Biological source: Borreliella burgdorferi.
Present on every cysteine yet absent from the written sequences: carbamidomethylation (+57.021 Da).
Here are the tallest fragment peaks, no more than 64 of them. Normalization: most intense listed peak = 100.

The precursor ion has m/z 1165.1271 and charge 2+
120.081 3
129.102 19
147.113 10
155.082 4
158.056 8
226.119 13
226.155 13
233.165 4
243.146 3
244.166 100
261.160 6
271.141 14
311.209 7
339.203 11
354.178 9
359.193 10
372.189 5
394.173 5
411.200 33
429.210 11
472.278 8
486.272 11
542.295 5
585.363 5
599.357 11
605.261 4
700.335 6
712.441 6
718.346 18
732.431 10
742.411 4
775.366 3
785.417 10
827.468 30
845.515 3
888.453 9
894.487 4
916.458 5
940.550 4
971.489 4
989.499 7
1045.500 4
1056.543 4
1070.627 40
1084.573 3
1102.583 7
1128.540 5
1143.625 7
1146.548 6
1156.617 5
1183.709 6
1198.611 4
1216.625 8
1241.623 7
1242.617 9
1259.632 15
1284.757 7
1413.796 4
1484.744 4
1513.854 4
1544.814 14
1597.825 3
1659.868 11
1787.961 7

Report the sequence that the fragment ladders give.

The neutral mass is 2328.240 Da for the 2+ precursor at m/z 1165.1271.

y series, read from the C-terminus, starting from water plus a proton (19.018):
y1 147.113: +128.095 = K
y2 244.166: +97.053 = P
y3 359.193: +115.027 = D
y4 472.278: +113.085 = L/I
y5 585.363: +113.085 = L/I
y6 732.431: +147.068 = F
y7 845.515: +113.084 = L/I
y(n) 1070.627: +225.112 = a gap that could be P + Q
y(n) 1183.709: +113.082 = L/I
y(n) 1284.757: +101.048 = T
y(n) 1413.796: +129.039 = E
y(n) 1659.868: +246.072 = a gap that could be D + M
y(n) 1787.961: +128.093 = K
Delta mass, final y ion to intact peptide (MH+): 541.29 = an open gap

The b ladder begins at 1.007 (a proton) and is read from the N-terminus:
b(n) 785.417: +784.410 = an open gap
b(n) 916.458: +131.041 = M
b(n) 1045.500: +129.042 = E
b(n) 1146.548: +101.048 = T
b(n) 1259.632: +113.084 = L/I
b(n) 1484.744: +225.112 = a gap that could be P + Q
b(n) 1597.825: +113.081 = L/I

Across the two ladders, b 785.417 to the complement of y 1659.868: 115.03 = D

Together the steps give [541.29]KDMETL[225.112]LFLLDPK, with each open stretch written as its mass. L is written for L/I.

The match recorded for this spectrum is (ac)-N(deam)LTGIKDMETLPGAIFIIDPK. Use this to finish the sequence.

541.29 = (ac)-N(deam)LTGI (calculated 541.275)
225.112 = PGA (calculated 225.111)
Whole peptide: calculated 2328.229 Da, measured 2328.240.

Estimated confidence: 99%
Interpreted peaks:
  120.081 imm(F)
  129.102 y1-H2O
  147.113 y1
  155.082 internal-PG
  226.119 internal-PGA
  226.155 y2-H2O
  233.165 internal-IF-CO
  244.166 y2
  261.160 internal-IF
  339.203 internal-LPGA
  359.193 y3
  472.278 y4
  486.272 internal-PGAIF
  585.363 y5
  599.357 internal-PGAIFI
  732.431 y6
  785.417 b7
  845.515 y7
  888.453 a8
  894.487 y16 2+
  916.458 b8
  1045.500 b9
  1070.627 y10
  1128.540 b10-H2O
  1146.548 b10
  1156.617 precursor-NH3 2+
  1183.709 y11
  1241.623 b11-H2O
  1242.617 b11-NH3
  1259.632 b11
  1284.757 y12
  1413.796 y13
  1484.744 b14
  1597.825 b15
  1659.868 y15
  1787.961 y16